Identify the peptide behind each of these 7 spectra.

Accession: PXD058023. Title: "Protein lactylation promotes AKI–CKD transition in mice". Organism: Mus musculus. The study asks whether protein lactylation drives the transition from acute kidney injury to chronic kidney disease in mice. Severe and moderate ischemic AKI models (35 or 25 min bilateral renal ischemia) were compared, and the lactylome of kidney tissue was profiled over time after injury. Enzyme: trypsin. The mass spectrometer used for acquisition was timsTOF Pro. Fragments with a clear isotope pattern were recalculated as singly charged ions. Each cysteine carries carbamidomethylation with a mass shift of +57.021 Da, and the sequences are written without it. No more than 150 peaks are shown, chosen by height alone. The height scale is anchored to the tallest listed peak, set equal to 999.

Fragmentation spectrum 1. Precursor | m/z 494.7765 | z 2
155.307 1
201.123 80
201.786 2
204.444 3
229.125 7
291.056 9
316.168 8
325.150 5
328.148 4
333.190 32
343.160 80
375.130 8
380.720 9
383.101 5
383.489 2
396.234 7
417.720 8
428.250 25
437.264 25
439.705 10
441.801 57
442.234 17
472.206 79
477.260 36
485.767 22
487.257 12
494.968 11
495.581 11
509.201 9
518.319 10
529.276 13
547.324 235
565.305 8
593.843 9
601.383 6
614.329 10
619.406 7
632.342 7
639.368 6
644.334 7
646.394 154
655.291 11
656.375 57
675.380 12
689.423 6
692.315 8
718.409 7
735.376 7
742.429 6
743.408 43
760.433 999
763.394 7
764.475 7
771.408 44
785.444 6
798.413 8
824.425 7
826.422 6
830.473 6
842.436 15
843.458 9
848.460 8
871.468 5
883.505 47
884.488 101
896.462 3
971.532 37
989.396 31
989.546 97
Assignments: y_2 +WK (333.190); y_3 +K[+86.0368] (547.324); y_4 +V (646.394); y_5 +N (760.433); y_5++ (380.720); y_6++ +I (437.264); b_3 +DIN (343.160); b_4 +V (442.234); b_6 +K[+86.0368]W (842.436); y_2-NH3 (316.168); y_5-NH3 (743.408); b_3-H2O (325.150); b_6-H2O (824.425); a_2 (201.123); p-H2O++ (485.767); int(NVK[+86.0368]) (428.250); int(NVK[+86.0368]W) (614.329)
Peptide call: DINVK[+86.0368]WK (confidence 90%)
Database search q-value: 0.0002
Precursor neutral mass: 987.538 Da
Residues whose order the peaks leave open: none

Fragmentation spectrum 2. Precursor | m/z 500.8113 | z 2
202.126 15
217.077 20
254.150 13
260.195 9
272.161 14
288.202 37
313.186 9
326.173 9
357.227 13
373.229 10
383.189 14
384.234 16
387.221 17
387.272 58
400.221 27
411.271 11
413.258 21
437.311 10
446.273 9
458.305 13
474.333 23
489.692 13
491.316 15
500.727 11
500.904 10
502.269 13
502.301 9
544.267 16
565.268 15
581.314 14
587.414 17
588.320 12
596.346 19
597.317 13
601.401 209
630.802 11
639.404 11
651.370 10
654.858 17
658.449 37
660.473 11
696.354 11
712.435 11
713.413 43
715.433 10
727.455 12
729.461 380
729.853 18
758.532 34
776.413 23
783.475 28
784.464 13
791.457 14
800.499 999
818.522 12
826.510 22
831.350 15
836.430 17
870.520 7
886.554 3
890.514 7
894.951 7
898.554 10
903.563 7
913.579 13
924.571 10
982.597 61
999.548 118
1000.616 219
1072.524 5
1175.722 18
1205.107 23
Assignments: y_2 +LR (288.202); y_3 +V (387.272); y_4 +K[+86.0368] (601.401); y_5 +Q (729.461); y_6 +A (800.499); y_7 +L (913.579); b_3 +SLA (272.161); b_4 +Q (400.221); b_6 +K[+86.0368]V (713.413); b_7 +L (826.510); y_5-NH3 (712.435); y_6-NH3 (783.475); b_3-H2O (254.150); b_4-NH3 (383.189); b_5-H2O (596.346); b_5-NH3 (597.317); p (1000.616); int(LAQ) (313.186)
Peptide call: SLAQK[+86.0368]VLR (confidence 90%)
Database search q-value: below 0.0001
Precursor neutral mass: 999.608 Da
Residues whose order the peaks leave open: none

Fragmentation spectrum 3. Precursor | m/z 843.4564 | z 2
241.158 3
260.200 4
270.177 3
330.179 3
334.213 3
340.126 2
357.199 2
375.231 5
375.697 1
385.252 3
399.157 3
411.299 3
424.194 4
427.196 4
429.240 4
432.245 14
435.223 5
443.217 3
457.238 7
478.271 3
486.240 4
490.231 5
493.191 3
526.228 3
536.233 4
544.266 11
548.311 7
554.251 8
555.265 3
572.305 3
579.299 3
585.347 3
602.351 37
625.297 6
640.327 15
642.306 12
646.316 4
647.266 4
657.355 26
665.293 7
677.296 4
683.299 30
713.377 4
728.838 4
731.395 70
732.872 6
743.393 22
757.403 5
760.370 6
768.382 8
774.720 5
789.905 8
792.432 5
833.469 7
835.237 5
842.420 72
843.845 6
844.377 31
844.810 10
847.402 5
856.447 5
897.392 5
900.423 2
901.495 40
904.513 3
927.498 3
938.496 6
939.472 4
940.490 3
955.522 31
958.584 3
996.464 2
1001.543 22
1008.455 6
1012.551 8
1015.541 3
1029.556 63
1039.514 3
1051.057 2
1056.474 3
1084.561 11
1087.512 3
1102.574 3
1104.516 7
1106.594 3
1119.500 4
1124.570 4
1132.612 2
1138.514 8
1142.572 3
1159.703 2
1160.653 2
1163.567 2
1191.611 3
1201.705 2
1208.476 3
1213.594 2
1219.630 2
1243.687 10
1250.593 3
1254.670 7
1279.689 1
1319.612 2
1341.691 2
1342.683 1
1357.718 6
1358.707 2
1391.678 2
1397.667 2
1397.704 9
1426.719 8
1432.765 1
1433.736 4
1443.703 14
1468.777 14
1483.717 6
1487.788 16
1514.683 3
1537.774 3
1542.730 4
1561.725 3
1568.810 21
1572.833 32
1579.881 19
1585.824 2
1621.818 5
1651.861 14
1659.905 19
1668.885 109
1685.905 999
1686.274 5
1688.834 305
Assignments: y_2 +LK (260.200); y_4 +GD (432.245); y_6 +GL (602.351); y_7 +E (731.395); y_9 +AV (901.495); y_10 +Q (1029.556); y_11 +K[+86.0368] (1243.687); y_12 +N (1357.718); y_13++ +Q (743.393); y_14 +S (1572.833); b_5 (657.355); b_7 +QA (856.447); b_8 +V (955.522); b_9 +E (1084.561); b_11 +GL (1254.670); b_13 +GD (1426.719); y_7-H2O (713.377); y_7-H2O++ (357.199); y_13-NH3 (1468.777); b_5-NH3 (640.327); b_6-NH3 (768.382); b_8-NH3 (938.496); p (1685.905)
Peptide call: LSQNK[+86.0368]QAVEGLGDLK (confidence 90%)
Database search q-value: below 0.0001
From protein: Histidine--tRNA ligase, cytoplasmic (Hars1, Q61035)
Precursor neutral mass: 1684.898 Da
Residues whose order the peaks leave open: G10-L11, G12-D13, L14-K15

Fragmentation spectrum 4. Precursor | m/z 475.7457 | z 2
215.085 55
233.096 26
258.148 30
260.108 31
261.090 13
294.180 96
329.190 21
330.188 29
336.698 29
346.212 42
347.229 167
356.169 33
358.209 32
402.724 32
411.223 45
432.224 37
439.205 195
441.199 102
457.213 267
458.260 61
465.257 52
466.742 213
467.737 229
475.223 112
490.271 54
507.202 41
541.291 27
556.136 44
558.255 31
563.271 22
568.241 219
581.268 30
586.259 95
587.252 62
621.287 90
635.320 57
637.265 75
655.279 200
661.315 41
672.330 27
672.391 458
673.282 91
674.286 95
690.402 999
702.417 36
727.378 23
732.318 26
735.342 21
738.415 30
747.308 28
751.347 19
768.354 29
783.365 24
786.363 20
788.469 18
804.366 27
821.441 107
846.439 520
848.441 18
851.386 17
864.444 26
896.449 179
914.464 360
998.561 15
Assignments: y_3 +SIK (347.229); y_5 +K[+86.0368]E (690.402); y_6 +M (821.441); y_6++ (411.223); b_2 +EM (261.090); b_6 (804.366); y_4-H2O (458.260); y_5-H2O (672.391); y_5-H2O++ (336.698); b_3-H2O (457.213); b_4-H2O (586.259); b_5-H2O (673.282); b_6-H2O (786.363); a_2 (233.096); p-H2O++ (466.742); int(MK[+86.0368]E) (475.223)
Peptide call: EMK[+86.0368]ESIK (confidence 85%); alternatively something else (confidence 15%)
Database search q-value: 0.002
Precursor neutral mass: 949.477 Da
Residues whose order the peaks leave open: K3-E4, S5-I6

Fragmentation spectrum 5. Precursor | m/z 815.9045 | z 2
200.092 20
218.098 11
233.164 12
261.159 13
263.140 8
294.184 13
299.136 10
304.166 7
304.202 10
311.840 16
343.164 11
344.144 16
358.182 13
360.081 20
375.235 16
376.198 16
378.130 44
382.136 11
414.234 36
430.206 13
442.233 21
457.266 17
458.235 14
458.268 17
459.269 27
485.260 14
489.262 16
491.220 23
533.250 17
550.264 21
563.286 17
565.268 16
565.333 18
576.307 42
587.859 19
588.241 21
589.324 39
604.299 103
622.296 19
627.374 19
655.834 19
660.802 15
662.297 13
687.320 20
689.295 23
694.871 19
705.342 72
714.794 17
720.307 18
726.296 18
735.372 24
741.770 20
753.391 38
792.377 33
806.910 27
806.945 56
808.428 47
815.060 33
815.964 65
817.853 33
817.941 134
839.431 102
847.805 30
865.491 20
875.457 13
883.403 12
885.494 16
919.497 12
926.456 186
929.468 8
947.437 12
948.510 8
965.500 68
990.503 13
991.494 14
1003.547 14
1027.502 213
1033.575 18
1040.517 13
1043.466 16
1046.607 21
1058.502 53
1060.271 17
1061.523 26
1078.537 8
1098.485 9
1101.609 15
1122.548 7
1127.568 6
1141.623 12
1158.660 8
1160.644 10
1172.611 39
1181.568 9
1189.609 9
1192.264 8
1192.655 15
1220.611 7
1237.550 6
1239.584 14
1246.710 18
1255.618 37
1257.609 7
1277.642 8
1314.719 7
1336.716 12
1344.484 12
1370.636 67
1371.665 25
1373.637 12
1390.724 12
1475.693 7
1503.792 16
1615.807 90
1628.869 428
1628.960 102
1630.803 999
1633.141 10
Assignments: y_2 +ER (304.166); y_4 +K[+86.0368]A (589.324); y_6 +SY (839.431); y_7 +S (926.456); y_8 +T (1027.502); y_10 +DL (1255.618); y_11 +D (1370.636); b_2 +LF (261.159); b_4 +DD (491.220); b_5 +L (604.299); b_6 +T (705.342); b_7 +S (792.377); y_5-NH3 (735.372); b_3-H2O (358.182); b_6-H2O (687.320); b_10-NH3 (1239.584); a_2 (233.164); p-H2O++ (806.910); int(DDL) (344.144); int(FDD) (378.130)
Peptide call: LFDDLTSSYK[+86.0368]AER (confidence 90%)
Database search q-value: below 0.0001
From protein: Serine/threonine-protein phosphatase 2A 56 kDa regulatory subunit alpha isoform (Ppp2r5a, Q6PD03)
Precursor neutral mass: 1629.794 Da
Residues whose order the peaks leave open: L1-F2, S8-Y9, K10-A11, E12-R13

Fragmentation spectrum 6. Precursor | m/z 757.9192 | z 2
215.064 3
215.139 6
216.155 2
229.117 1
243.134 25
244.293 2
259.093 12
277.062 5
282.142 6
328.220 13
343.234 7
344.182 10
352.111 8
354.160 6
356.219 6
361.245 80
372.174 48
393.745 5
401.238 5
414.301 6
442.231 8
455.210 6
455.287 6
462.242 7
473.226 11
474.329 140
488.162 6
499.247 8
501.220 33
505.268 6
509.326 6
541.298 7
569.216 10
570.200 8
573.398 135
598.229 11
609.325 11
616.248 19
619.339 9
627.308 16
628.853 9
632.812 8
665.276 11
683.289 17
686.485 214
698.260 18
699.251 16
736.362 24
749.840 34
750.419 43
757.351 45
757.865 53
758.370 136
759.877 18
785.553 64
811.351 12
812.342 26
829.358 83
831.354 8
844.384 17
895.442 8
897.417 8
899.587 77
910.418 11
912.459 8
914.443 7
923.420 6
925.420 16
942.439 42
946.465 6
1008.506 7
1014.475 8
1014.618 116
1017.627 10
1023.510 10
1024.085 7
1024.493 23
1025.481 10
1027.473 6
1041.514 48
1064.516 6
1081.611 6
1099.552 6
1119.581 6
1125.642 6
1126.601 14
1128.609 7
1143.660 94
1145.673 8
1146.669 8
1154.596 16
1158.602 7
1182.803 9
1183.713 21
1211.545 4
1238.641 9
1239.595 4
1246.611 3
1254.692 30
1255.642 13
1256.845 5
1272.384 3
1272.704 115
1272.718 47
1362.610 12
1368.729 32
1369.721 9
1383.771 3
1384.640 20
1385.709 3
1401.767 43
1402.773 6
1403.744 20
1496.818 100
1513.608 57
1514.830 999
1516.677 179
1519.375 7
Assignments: y_2 +K[+86.0368]K (361.245); y_3 +L (474.329); y_4 +V (573.398); y_5 +L (686.485); y_6 +V (785.553); y_7 +N (899.587); y_8 +D (1014.618); y_9 +E (1143.660); y_10 +E (1272.704); b_2 +LE (243.134); b_3 +E (372.174); b_4 +E (501.220); b_5 +D (616.248); b_7 +NV (829.358); b_8 +L (942.439); b_9 +V (1041.514); b_10 +L (1154.596); b_11 +K[+86.0368] (1368.729); y_2-H2O (343.234); y_9-H2O (1125.642); y_10-H2O (1254.692); b_5-H2O (598.229); b_7-H2O (811.351); b_7-NH3 (812.342); b_8-NH3 (925.420); b_9-H2O (1023.510); b_9-NH3 (1024.493); a_2 (215.139); a_3 (344.182); a_4 (473.226); a_8 (914.443); a_10 (1126.601); p (1514.830); int(EE) (259.093); int(DNVL) (442.231); int(EEDN) (488.162); b_11 13C (1369.721)
Peptide call: LEEEDNVLVLK[+86.0368]K (confidence 90%)
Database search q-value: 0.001
From protein: Protein disulfide-isomerase (P4hb, P09103)
Precursor neutral mass: 1513.824 Da
Residues whose order the peaks leave open: L1-E2

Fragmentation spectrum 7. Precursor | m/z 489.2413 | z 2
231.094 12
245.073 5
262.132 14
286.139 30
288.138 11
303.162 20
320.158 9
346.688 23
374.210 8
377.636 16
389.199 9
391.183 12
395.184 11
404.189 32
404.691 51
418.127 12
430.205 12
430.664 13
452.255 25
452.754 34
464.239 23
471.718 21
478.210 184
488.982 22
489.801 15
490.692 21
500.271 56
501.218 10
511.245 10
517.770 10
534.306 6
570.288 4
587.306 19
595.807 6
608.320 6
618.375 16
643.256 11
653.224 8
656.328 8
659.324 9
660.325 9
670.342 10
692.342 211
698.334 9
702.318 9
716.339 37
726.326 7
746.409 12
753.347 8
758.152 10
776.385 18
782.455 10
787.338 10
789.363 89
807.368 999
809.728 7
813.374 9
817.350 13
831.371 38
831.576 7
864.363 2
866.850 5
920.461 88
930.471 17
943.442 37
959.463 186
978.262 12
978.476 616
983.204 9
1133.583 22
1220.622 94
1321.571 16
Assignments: y_3 +EDK (391.183); y_4 +S (478.210); y_5 +K[+86.0368] (692.342); y_6 +D (807.368); y_6++ (404.189); y_7 +L (920.461); b_3 +GLD (286.139); b_4 +K[+86.0368] (500.271); b_5 +S (587.306); b_6 +E (716.339); b_7 +D (831.371); y_4-NH3++ (231.094); y_6-H2O (789.363); y_6-H2O++ (395.184); b_6-H2O (698.334); b_7-H2O (813.374)
Peptide call: GLDK[+86.0368]SEDK (confidence 90%)
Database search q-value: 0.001
From protein: Stress-70 protein, mitochondrial (Hspa9, P38647)
Precursor neutral mass: 976.468 Da
Residues whose order the peaks leave open: none